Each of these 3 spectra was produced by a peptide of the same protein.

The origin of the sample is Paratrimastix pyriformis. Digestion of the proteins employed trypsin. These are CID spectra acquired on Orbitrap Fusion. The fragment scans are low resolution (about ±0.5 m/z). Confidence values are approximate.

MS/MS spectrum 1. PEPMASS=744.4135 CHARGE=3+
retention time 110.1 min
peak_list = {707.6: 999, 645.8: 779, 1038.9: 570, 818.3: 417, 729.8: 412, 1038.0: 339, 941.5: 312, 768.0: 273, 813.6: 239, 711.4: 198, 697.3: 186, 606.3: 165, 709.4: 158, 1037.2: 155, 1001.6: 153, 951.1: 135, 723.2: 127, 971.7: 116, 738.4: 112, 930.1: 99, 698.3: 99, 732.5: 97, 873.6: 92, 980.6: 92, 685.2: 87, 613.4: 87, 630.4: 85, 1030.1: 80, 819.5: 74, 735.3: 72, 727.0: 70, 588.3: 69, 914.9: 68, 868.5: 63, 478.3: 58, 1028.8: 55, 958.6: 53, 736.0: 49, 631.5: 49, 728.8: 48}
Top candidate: [TMT6plex]-TFQPDK[TMT6plex]DMLPNLTPR (99%)
Peak annotations: y10++ (707.6), b7++ (645.8), b5 (818.3), y8 (941.5), b9++ (768.0), y12++ (813.6), b8++ (711.4), y6 (697.3), b3 (606.3), y14++ (951.1), b13-H2O++ (971.7), precursor-H2O+++ (738.4), b12++ (930.1), y6 isotope (698.3), b11++ (873.6), b13++ (980.6), b4-H2O (685.2), b5 isotope (819.5), y13-H2O++ (868.5), b2 (478.3)

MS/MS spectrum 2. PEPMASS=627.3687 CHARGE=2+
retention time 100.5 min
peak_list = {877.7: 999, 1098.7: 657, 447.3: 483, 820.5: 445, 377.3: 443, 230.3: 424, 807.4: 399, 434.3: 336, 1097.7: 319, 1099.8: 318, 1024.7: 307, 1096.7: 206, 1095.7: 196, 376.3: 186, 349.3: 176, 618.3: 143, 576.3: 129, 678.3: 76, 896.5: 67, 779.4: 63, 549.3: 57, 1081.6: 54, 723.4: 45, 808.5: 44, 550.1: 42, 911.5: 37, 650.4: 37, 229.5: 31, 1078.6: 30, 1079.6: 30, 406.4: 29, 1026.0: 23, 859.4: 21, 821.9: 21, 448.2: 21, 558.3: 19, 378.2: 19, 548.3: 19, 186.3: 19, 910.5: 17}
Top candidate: [TMT6plex]-FGPFEAK[TMT6plex] (99%)
Peak annotations: y6 (877.7), y2 (447.3), y5 (820.5), b1 (377.3), b5 (807.4), b2 (434.3), y1 (376.3), a1 (349.3), precursor-H2O++ (618.3), y3 (576.3), b4 (678.3), a5 (779.4), y4 (723.4), b5 isotope (808.5), a4 (650.4), a2 (406.4), y6-H2O (859.4), y2 isotope (448.2), b1 isotope (378.2)

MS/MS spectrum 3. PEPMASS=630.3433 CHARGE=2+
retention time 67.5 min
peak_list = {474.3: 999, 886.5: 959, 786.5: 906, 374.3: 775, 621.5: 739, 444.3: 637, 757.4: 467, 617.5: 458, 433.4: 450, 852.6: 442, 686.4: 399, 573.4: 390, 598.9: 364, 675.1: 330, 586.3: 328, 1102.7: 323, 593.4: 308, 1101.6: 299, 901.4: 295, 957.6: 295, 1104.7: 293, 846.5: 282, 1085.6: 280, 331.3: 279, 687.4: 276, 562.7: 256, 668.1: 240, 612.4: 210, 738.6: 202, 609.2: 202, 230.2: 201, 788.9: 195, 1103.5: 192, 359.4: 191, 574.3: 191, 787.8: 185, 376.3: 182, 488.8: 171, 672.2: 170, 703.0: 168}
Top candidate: [TMT6plex]-EDVIAEAQR (99%)
Peak annotations: b2 (474.3), b6 (886.5), y7 (786.5), y3 (374.3), precursor-H2O++ (621.5), b5 (757.4), b4 (686.4), b3 (573.4), y8 (901.4), b7 (957.6), b8 (1085.6), a1 (331.3), y6 (687.4), b1 (359.4), y5 (574.3)

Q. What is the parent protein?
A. dihydropyrimidine dehydrogenase (NADP(+)) (PAPYR_2780, A0ABQ8UP25).

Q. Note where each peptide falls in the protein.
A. EDVIAEAQR (69-77), TFQPDKDMLPNLTPR (567-581), FGPFEAK (882-888).

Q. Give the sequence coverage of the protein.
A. 31 out of 1051 residues (3%).